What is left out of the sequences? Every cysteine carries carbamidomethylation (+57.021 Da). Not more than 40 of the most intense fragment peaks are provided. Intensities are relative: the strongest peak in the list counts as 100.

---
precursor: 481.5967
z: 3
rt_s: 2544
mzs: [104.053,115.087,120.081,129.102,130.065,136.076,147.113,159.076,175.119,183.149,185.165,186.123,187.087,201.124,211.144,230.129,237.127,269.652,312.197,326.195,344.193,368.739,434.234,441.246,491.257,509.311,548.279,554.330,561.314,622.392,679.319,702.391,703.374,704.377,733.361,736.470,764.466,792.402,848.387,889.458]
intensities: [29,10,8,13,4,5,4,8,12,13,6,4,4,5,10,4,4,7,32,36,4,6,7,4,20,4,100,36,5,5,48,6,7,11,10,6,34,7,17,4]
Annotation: immonium M = 104.053, b2 = 159.076, y1 = 175.119, internal PL-CO = 183.149, internal GK = 186.123, internal PL = 211.144, y5-H2O++ = 237.127, b7++ = 326.195, b4 = 344.193, y4 = 434.234, b5 = 441.246, y5 = 491.257, y6 = 548.279, b6 = 554.330, y7 = 679.319, a8 = 736.470, b8 = 764.466, y8 = 792.402, y9 = 889.458
Putative IDs:
1. TGGKPLPLMGGGTTR - 0.99
Formula: C61H107N19O19S
Calculated monoisotopic mass: 1441.7711 Da
Mass error: -2.0 ppm
Explained intensity: 69%
Bond coverage: 10 of 14
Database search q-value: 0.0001
Protein: Tyrosine--tRNA ligase (tyrS, A0ABX6EF44)
Precursor neutral mass: 1441.768 Da

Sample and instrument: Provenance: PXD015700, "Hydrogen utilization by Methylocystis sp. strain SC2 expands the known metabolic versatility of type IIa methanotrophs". The material is from Methylocystis hydrogenophila. Sample details: strain: SC2; material: cells. Enzyme used for proteolysis: trypsin. Acquisition was done on Q Exactive.